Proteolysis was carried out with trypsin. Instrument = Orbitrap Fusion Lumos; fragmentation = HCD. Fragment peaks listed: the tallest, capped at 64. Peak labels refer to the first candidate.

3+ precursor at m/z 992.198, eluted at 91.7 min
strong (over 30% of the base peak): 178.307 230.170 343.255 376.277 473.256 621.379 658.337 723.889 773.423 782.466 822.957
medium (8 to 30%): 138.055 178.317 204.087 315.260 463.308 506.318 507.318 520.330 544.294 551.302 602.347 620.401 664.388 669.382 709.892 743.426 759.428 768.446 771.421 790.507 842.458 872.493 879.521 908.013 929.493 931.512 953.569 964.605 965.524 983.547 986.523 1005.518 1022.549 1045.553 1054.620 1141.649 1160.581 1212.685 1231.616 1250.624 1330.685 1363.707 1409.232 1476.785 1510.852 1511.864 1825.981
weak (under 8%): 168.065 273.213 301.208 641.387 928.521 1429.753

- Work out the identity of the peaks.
  y1 +K(+229.16) 376.277
y2 +S 463.308
y3 +G 520.330
y4 +T 621.379
y5 +F 768.446
y6 +Y 931.512
y7 +N 1045.553
y8 +D 1160.581
y9 +A 1231.616
y10 +V 1330.685
y11 +V 1429.753
b1 +(+229.16)-L 343.255
b6²⁺ 602.347
b8²⁺ +NE 723.889
b9²⁺ +V 773.423
b10²⁺ +V 822.957
b11²⁺ +V 872.493
b12²⁺ +A 908.013
b13²⁺ +D 965.524
b14²⁺ +N 1022.549
a1 315.260
precursor-NH3³⁺ 986.523
cleaved tag 230.170

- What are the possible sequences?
  (+229.16)-LMENEK(+229.16)NEVVVADNYFTGSK(+229.16), 99%
Likely also present: (+229.16)-AGDANIASTYGLLMK(+229.16) (2+, m/z 992.05): b3 473.256, y2 507.318, b4 544.294, y3 620.401, b5 658.337, b6 771.421, y5 790.507, b7 842.458, b8 929.493, y6 953.569, y7 1054.620, y8 1141.649, y9 1212.685, b11 1250.624, b12 1363.707, b13 1476.785, y12 1510.852